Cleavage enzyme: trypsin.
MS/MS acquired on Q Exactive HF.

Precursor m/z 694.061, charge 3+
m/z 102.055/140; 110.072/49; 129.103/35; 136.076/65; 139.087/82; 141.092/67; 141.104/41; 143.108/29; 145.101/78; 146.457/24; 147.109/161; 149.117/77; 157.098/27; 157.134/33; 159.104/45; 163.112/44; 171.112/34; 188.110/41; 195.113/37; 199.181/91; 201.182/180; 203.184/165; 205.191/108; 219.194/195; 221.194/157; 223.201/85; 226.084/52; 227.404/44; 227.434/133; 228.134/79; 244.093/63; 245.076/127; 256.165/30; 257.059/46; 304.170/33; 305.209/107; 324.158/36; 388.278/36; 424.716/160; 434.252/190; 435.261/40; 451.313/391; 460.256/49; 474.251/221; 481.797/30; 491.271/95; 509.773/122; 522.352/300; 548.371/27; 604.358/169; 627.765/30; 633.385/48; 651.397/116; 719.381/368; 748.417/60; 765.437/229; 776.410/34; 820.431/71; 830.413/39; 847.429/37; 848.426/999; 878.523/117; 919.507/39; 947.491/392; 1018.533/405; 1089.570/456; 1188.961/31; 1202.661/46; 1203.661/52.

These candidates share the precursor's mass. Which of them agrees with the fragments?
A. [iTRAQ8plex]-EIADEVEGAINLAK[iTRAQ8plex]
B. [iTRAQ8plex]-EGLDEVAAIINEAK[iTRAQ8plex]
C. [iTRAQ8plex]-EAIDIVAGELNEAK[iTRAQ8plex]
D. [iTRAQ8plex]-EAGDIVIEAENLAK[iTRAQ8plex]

[iTRAQ8plex]-EGLDEVAAIINEAK[iTRAQ8plex], listed as B.

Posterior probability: 0.99
Fragment matches: y1 at 451.313 | y2 at 522.352 | y3 at 651.397 | y4 at 765.437 | y5 at 878.523 | b1 at 434.252 | b2 at 491.271 | b3 at 604.358 | b4 at 719.381 | b5 at 848.426 | b6 at 947.491 | b7 at 1018.533 | b8 at 1089.570 | b9 at 1202.661 | y3-H2O at 633.385 | y4-NH3 at 748.417 | b5-H2O at 830.413 | a5 at 820.431 | int GL at 171.112 | int IN at 228.134 | int NE at 244.093 | int DE at 245.076 | int AAI at 256.165 | imm. E at 102.055 | cleaved tag at 305.209 | b9 iso1 at 1203.661